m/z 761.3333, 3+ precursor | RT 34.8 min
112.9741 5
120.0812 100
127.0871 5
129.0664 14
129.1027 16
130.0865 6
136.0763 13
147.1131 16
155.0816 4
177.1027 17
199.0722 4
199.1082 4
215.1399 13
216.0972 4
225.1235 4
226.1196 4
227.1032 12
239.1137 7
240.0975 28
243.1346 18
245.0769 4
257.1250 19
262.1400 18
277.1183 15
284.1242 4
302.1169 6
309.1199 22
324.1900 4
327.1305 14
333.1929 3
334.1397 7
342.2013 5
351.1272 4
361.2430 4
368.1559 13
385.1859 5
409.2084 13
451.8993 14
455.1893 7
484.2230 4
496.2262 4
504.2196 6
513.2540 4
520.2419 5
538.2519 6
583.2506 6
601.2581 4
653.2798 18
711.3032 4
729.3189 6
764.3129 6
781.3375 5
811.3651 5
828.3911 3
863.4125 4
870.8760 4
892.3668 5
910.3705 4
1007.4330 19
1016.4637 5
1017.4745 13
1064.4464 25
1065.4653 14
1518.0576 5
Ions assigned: 120.0812 imm F; 1064.4464 y9; 257.1250 int. QQ; 1007.4330 y8; 262.1400 y2; 653.2798 y5; 129.1027 y1-H2O; 147.1131 y1; 277.1183 int. FE; 327.1305 b3-H2O; 409.2084 y3; 227.1032 int. PE; 334.1397 int. GFE; 455.1893 b4-H2O; 538.2519 y4; 583.2506 b5-H2O; 130.0865 y1-NH3; 504.2196 y8(2+); 729.3189 b6; 764.3129 y6-NH3; 127.0871 int. GP-CO; 781.3375 y6; 385.1859 int. QQQ; 520.2419 y4-H2O; 811.3651 b7-NH3; 892.3668 y7-H2O; 601.2581 b5; 711.3032 b6-H2O; 284.1242 int. EGP; 155.0816 int. GP; 216.0972 int. SQ; 245.0769 int. DE; 199.0722 b2-H2O; 199.1082 int. PE-CO; 828.3911 b7
Candidate sequences:
* ESQQQQVGGFEGPEQDEFDK, 99%
Precursor error: +0.4 ppm; Intensity explained: 61%; Protein: Homologous recombination OB-fold protein (HROB, Q8N3J3); Protein positions: 141-160; Observed mass: 2280.978 Da

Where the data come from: The sample originates from Homo sapiens. Ion dissociation was performed by HCD.